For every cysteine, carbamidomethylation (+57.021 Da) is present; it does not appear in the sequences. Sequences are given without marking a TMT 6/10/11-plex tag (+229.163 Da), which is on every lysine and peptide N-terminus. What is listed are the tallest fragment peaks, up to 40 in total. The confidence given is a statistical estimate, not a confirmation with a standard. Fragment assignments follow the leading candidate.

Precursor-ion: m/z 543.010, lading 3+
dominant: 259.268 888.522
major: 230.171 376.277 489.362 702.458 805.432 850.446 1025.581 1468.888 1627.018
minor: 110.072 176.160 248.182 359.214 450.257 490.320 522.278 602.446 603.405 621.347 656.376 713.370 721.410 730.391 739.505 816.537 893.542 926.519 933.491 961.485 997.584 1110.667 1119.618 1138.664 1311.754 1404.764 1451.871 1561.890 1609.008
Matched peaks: 376.28 is y1, 489.36 is y2, 602.45 is y3, 739.51 is y4, 702.46 is b2, 888.52 is b4, 1025.58 is b5, 1138.66 is b6, 997.58 is a5, 1110.67 is a6, 1627.02 is precursor, 110.07 is immonium H, 230.17 is intact tag
Likeliest peptide: KDADHIIK 0.99
Mods: only the fixed ones
Share of listed intensity explained: 46%
Backbone bonds with an ion: 5 of 7
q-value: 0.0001
Measured neutral mass: 1626.008 Da
Stretches of unproven order: K1-D2, A3-D4

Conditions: The sample was taken from Bacillus subtilis PY79. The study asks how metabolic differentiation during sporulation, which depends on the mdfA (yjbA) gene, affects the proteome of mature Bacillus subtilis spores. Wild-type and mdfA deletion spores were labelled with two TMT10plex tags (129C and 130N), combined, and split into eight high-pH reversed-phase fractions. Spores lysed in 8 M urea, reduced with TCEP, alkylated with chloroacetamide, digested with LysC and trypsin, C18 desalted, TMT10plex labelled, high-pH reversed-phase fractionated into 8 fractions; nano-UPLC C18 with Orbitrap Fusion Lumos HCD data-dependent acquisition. Sample conditions: strain: PY79; material: mature spores; extract: high pH reversed-phase peptide fraction; fraction: 4. Protein digestion was performed with trypsin.